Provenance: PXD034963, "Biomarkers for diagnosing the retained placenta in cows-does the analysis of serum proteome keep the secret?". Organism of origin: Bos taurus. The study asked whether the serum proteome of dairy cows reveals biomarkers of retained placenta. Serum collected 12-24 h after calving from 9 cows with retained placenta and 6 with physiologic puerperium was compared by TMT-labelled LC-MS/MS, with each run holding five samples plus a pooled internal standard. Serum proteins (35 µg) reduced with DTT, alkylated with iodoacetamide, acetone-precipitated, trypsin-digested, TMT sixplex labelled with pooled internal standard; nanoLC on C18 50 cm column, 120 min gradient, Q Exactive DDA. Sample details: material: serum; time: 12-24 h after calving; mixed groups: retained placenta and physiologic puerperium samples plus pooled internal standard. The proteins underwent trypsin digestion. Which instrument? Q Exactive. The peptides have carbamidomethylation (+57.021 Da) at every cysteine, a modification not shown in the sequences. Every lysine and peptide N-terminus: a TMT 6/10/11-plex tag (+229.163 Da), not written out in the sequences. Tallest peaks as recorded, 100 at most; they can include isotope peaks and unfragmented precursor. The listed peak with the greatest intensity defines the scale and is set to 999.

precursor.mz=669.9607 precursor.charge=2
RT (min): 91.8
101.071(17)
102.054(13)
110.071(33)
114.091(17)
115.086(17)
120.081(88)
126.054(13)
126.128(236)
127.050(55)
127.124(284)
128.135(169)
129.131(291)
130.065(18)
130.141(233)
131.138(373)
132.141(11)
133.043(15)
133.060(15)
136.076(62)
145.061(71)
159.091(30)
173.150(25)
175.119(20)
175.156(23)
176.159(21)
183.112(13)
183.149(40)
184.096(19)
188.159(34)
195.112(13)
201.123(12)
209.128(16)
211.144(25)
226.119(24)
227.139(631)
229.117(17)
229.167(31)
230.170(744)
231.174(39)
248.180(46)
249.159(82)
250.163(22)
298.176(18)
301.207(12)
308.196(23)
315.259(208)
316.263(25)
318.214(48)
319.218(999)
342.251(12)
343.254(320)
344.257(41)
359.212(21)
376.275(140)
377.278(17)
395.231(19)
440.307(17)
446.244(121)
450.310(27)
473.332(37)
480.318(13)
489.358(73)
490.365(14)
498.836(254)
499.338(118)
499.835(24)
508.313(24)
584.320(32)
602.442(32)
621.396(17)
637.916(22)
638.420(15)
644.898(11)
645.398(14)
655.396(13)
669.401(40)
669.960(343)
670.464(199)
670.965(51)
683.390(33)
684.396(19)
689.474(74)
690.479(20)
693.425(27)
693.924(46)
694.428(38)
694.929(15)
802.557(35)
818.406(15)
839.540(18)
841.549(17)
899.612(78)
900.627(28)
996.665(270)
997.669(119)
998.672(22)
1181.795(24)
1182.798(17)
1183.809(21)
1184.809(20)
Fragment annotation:
126.128  reporter
127.124  reporter
128.135  reporter
129.131  reporter
130.141  reporter
131.138  reporter
132.141  reporter M+1
230.170  cleaved tag
231.174  cleaved tag M+1
298.176  int PLS
308.196  int PPL
315.259  a1
316.263  a1 M+1
343.254  b1
344.257  b1 M+1
376.275  y1
377.278  y1 M+1
395.231  int PPLS
440.307  b2
450.310  y6^2
489.358  y2
490.365  y2 M+1
498.836  y7^2
499.338  y7^2 M+1
499.835  y7^2 M+2
508.313  int PPLSL
602.442  y3
621.396  int PPLSLL
669.960  parent^2
670.464  parent^2 M+1
670.965  parent^2 M+2
689.474  y4
690.479  y4 M+1
802.557  y5
899.612  y6
996.665  y7
997.669  y7 M+1
998.672  y7 M+2
Assignment: LPPLSLLK, probability 99%
Formula: C59[13C]8H117N11[15N]2O14 | Calculated mass: 1337.9052 Da | Explained intensity: 60% | Backbone bonds with an ion: 7 of 7 | Source protein: Alpha-2-antiplasmin (SERPINF2, P28800) | Protein positions: 45-52 | Measured neutral mass: 1337.907 Da | Residues whose order the peaks leave open: none